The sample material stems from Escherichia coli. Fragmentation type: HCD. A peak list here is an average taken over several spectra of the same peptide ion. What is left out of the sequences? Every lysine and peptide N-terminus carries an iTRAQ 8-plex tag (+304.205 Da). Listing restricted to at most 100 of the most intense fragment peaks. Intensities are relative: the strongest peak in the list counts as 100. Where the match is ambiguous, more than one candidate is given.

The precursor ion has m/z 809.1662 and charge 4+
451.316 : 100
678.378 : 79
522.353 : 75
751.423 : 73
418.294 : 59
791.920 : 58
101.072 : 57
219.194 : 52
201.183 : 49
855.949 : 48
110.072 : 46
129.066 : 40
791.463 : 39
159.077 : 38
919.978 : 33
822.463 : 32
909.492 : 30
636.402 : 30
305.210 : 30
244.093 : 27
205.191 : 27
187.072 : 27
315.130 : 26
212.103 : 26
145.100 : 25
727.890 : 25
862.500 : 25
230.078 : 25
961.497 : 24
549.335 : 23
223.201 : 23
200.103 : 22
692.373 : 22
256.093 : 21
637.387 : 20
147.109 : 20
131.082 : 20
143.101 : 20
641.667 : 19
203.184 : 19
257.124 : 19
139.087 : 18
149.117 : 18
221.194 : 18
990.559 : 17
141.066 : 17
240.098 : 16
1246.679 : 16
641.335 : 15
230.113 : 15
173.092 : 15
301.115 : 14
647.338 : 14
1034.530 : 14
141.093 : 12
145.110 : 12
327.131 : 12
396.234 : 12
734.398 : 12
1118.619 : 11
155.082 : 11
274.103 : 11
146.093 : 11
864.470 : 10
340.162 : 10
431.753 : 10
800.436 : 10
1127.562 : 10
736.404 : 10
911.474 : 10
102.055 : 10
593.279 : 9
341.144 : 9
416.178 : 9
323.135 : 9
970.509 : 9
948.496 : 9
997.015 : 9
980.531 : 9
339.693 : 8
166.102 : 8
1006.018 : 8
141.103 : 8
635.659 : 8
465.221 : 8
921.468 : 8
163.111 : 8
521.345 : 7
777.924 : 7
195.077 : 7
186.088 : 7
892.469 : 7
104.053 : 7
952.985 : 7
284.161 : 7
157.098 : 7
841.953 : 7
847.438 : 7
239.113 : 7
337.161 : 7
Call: LMEIAQQQHAQQQTAGADASANN[+0.9840]AK [75%]; else LMEIAQQQHAQQQTAGADASAN[+0.9840]NAK [25%]
The peaks do not settle the modification site.
Protein's organism: Escherichia coli
Assignments (top candidate):
451.316	y1
522.353	y2
637.387	y3
751.423	y4
822.463	y5
909.492	y6
980.531	y7
418.294	b1
549.335	b2
678.378	b3
791.463	b4
862.500	b5
990.559	b6
1118.619	b7
1246.679	b8
692.373	b9++
727.890	b10++
791.920	b11++
855.949	b12++
919.978	b13++
970.509	b14++
1006.018	b15++
1034.530	b16++
1127.562	b18++
734.398	y4-NH3
892.469	y6-NH3
847.438	b12-NH3++
911.474	b13-NH3++
961.497	b14-H2O++
997.015	b15-H2O++
521.345	a2
129.066	internal AG
131.082	internal AS-CO
141.066	internal AS-H2O
145.100	internal TA-CO
155.082	internal TA-H2O
159.077	internal AS
173.092	internal TA
186.088	internal AN
187.072	internal AD
200.103	internal AQ
212.103	internal QT-H2O
230.078	internal NN[+0.9840]
230.113	internal QT
244.093	internal GAD
256.093	internal DAS-H2O
257.124	internal QQ
274.103	internal DAS
301.115	internal ANN[+0.9840]
315.130	internal AGAD
337.161	internal QHA
465.221	internal QQHA
101.072	Q immonium
102.055	E immonium
104.053	M immonium
110.072	H immonium
305.210	intact tag